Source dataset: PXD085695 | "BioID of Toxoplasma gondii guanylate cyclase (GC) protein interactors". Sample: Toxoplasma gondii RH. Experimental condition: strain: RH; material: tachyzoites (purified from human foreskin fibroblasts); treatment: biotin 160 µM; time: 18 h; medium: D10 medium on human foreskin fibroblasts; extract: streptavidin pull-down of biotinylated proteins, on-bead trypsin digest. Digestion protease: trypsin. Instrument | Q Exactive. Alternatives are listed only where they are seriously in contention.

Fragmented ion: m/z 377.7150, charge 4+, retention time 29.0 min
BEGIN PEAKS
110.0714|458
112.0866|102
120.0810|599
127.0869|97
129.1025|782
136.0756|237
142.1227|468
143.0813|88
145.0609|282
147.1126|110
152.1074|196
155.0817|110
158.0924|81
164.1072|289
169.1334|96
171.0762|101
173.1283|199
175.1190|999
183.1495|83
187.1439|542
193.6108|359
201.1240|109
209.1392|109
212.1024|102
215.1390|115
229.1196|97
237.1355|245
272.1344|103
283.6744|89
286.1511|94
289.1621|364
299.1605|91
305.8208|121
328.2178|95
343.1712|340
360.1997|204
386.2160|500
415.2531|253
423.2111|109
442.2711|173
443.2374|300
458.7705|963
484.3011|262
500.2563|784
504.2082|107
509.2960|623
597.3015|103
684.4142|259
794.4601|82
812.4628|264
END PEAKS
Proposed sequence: RADKIVEVPGGPNR (very high)
Modifications: none
Calculated mass: 1506.8267 Da
Precursor mass error: +2.8 ppm
Bonds covered: 8 of 13
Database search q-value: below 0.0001
Neutral mass: 1506.831 Da
Order not shown by the fragments: R1-D3, K4-E7
Peak identities: 112.0866 = imm R-NH3, 158.0924 = y1-NH3, 175.1190 = y1, 193.6108 = y3(2+), 212.1024 = int PGG, 272.1344 = y2-NH3, 283.6744 = b5-H2O(2+), 289.1621 = y2, 299.1605 = y6(2+), 343.1712 = b3, 386.2160 = y3, 443.2374 = y4, 500.2563 = y5, 597.3015 = y6, 794.4601 = b7-H2O, 812.4628 = b7